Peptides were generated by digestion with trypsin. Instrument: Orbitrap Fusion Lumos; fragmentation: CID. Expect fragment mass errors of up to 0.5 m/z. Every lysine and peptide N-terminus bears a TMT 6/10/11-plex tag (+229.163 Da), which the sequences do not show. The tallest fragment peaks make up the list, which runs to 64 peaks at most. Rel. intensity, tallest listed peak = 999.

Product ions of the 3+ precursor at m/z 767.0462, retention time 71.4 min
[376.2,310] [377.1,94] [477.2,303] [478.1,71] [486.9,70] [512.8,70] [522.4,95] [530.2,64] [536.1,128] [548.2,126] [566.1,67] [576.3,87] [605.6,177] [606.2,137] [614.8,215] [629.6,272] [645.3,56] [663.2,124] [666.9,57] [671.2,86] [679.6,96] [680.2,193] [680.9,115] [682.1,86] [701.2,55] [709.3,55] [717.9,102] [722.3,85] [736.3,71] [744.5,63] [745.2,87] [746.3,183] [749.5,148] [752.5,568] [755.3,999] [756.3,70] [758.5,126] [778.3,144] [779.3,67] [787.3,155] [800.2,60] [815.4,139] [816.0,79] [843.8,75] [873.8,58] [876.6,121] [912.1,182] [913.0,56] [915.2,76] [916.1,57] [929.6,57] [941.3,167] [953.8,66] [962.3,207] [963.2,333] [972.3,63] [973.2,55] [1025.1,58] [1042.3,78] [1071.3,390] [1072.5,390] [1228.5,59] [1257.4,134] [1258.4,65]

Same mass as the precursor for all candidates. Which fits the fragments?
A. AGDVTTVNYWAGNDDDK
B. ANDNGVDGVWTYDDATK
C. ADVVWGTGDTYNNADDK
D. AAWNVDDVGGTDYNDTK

B, peptide ANDNGVDGVWTYDDATK. Looking at matched b and y ions, we get 4 for A, 16 for B, 7 for C and 2 for D.

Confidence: 0.99
Peak identities:
ion	m/z
y1	376.2
y1 M+1	377.1
y2	477.2
y2 M+1	478.1
b9(2+)	536.1
y3	548.2
y8(2+)	614.8
b10(2+)	629.6
y4-H2O	645.3
y4	663.2
b11(2+)	680.2
b5	701.2
b12-H2O(2+)	752.5
y5	778.3
y5 M+1	779.3
b6	800.2
b15(2+)	912.1
b7	915.2
b7 M+1	916.1
y6	941.3
b16(2+)	962.3
b8	972.3
y7	1042.3
b9	1071.3
y8	1228.5
b10	1257.4
b10 M+1	1258.4